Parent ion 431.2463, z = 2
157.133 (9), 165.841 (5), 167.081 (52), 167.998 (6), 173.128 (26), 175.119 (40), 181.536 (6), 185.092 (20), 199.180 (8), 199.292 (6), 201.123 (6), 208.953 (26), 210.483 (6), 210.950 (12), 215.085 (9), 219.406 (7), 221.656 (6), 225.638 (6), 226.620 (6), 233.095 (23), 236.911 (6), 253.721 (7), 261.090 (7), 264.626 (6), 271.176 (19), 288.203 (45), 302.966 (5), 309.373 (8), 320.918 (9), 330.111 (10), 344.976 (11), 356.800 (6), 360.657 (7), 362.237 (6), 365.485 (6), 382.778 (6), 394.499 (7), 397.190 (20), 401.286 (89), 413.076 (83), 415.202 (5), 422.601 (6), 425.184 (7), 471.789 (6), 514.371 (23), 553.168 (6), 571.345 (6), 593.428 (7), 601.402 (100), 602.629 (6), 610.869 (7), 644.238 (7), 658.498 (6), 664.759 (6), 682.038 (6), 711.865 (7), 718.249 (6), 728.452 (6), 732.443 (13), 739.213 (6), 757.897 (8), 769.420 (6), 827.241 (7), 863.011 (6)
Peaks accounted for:
- y1, 175.119
- y2, 288.203
- y3, 401.286
- y4, 514.371
- y5, 601.402
- y6, 732.443
- b2, 261.090
- y2-NH3, 271.176
- b3-H2O, 330.111
- a2, 233.095
- internal-SL-CO, 173.128
- internal-SL, 201.123
Peptide matches:
- EMSLLLR: secure
PTMs: none
Monoisotopic mass: 860.4790 Da
Bond coverage: 6 of 6
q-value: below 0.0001

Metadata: Derived from Chlamydomonas reinhardtii. Sample details: material: soluble secretome of mating gametes; extract: SDS-PAGE gel slice, tryptic digest. Proteins were digested with trypsin. The instrument was Orbitrap Fusion.